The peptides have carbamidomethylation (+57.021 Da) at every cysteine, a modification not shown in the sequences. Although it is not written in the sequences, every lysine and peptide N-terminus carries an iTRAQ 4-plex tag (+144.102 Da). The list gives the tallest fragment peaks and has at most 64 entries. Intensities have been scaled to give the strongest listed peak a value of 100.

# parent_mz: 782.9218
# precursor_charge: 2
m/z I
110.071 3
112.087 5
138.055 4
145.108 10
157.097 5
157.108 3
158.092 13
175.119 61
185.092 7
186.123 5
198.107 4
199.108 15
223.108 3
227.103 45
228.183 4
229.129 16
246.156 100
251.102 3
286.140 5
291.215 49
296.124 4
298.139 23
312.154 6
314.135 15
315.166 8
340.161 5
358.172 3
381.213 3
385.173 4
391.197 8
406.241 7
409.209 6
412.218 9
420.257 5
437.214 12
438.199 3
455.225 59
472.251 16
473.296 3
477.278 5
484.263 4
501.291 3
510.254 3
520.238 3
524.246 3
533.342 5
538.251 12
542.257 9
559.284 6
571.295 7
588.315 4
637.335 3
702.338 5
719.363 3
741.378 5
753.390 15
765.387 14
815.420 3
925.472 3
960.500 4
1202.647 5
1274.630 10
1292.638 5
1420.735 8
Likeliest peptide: RAESMLQQADK
Assignment confidence: 0.99
Other possibilities: n/a
Theoretical neutral mass: 1563.8283 Da
Explained intensity: 17%
Protein's organism: Mus musculus
Observed mass: 1563.829 Da
Fragment assignments: 112.087 R-NH3 immonium; 145.108 intact tag; 291.215 y_1; 406.241 y_2; 473.296 a_3; 477.278 y_3; 484.263 b_3-NH3; 501.291 b_3; 571.295 b_4-NH3; 588.315 b_4; 702.338 b_5-NH3; 719.363 b_5; 815.420 b_6-NH3; 960.500 b_7; 1274.630 b_10

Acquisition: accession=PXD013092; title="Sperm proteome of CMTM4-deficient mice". Source organism: Mus musculus. Recorded for this sample: material: sperm; itraq mix: Cmtm4 knockout and wild type. The digesting enzyme was trypsin. Instrument used: Q Exactive.